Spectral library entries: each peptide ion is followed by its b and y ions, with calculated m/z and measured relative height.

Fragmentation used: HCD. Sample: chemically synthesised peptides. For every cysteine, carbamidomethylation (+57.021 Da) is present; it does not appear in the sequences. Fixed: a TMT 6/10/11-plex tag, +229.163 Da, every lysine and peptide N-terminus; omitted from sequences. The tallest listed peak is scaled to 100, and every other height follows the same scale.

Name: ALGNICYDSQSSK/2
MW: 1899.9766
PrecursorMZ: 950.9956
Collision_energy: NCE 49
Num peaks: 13
301.207 100 b1
376.276 18 y1
414.291 32 b2
463.308 11 y2
471.313 33 b3
550.340 10 y3
585.356 48 b4
678.398 2 y4
698.440 6 b5
765.430 4 y5
858.471 3 b6
880.457 1 y6
1136.561 1 b8

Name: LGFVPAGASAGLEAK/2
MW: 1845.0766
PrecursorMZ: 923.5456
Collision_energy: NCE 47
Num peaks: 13
343.254 43 b1
376.276 20 y1
400.276 100 b2
447.313 17 y2
547.344 52 b3
576.355 6 y3
646.413 12 b4
689.440 2 y4
746.461 3 y5
817.498 2 y6
871.524 1 b7
904.530 1 y7
1200.679 1 y11

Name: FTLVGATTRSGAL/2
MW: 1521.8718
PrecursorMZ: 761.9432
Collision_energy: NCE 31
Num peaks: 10
377.239 43 b1
478.286 29 b2
588.851 14 b9++
591.370 29 b3
690.439 43 b4
696.396 14 b12++
705.389 100 y7
833.448 43 y9
932.516 29 y10
1146.648 29 y12

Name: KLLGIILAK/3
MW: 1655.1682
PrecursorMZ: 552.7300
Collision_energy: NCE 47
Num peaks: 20
294.218 37 b1++
350.760 36 b2++
376.276 52 y1
407.302 42 b3++
435.812 100 b4++
447.313 45 y2
492.355 35 b5++
548.897 17 b6++
560.397 37 y3
587.428 18 b1
605.439 4 b7++
673.481 18 y4
700.512 10 b2
813.596 6 b3
843.586 10 y6
870.618 25 b4
956.671 7 y7
983.702 14 b5
1069.755 4 y8
1096.786 4 b6